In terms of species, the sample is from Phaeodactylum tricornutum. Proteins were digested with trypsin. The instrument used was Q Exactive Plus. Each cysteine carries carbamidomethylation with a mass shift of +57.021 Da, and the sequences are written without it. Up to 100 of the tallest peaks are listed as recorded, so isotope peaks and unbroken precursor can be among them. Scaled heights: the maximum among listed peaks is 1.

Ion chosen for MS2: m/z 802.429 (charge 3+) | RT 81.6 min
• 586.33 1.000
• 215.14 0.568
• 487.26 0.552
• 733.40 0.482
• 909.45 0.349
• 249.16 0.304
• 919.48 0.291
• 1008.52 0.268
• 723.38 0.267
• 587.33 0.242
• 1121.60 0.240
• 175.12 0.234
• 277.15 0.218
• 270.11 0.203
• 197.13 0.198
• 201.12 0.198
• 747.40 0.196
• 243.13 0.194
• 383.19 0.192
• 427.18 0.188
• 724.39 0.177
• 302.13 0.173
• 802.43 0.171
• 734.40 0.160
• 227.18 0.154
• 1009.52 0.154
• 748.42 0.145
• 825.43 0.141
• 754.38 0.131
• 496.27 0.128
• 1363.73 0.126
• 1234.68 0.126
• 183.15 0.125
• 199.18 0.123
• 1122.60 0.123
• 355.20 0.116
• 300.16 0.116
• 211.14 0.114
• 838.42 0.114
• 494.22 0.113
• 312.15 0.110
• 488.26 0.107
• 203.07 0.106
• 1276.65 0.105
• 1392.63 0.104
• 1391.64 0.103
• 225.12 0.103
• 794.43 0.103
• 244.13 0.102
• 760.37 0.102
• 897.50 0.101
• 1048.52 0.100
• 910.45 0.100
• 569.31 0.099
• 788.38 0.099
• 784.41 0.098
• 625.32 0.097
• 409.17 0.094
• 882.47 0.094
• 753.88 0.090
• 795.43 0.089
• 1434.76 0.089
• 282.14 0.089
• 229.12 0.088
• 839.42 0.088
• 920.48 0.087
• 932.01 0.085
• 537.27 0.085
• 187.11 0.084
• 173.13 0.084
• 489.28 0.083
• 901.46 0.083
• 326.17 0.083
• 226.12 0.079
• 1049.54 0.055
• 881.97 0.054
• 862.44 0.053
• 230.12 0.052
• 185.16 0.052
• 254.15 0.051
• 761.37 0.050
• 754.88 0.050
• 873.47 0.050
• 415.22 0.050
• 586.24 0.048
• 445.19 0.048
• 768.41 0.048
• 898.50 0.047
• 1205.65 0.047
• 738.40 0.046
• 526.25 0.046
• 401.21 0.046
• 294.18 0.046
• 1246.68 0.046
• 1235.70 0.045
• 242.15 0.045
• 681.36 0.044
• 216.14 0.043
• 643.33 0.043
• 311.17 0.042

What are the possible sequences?
ELSDVVLNTAELLVADHVPQSR
Chance of being right: 99%

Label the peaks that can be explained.
173.13 = int. LS-28 | 175.12 = y1 | 197.13 = int. VP | 199.18 = int. LL-28 | 201.12 = int. LS | 203.07 = int. SD | 215.14 = a2 | 216.14 = a2+i | 225.12 = b2-18 | 226.12 = int. PQ | 227.18 = int. LL | 243.13 = b2 | 244.13 = y4(2+) | 302.13 = int. SDV | 312.15 = b3-18 | 427.18 = b4-18 | 445.19 = b4 | 487.26 = y4 | 488.26 = y4+i | 526.25 = b5-18 | 569.31 = y5-17 | 586.33 = y5 | 587.33 = y5+i | 625.32 = b6-18 | 643.33 = b6 | 723.38 = y6 | 724.39 = y6+i | 738.40 = b7-18 | 768.41 = y14(2+) | 825.43 = y15(2+) | 838.42 = y7 | 839.42 = y7+i | 873.47 = y16-17(2+) | 881.97 = y16(2+) | 882.47 = y16(2+)+i | 901.46 = b17-18(2+) | 909.45 = y8 | 910.45 = y8+i | 1008.52 = y9 | 1009.52 = y9+i | 1121.60 = y10 | 1122.60 = y10+i | 1234.68 = y11 | 1235.70 = y11+i | 1363.73 = y12 | 1434.76 = y13

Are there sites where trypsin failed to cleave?
It has none.

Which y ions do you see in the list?
y1, y4, y5, y6, y7, y8, y9, y10, y11, y12, y13, y14, y15 and y16.

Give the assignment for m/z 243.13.
m/z: 243.13 | Ion: b2 | Description: the first 2 residues (EL), charge 1+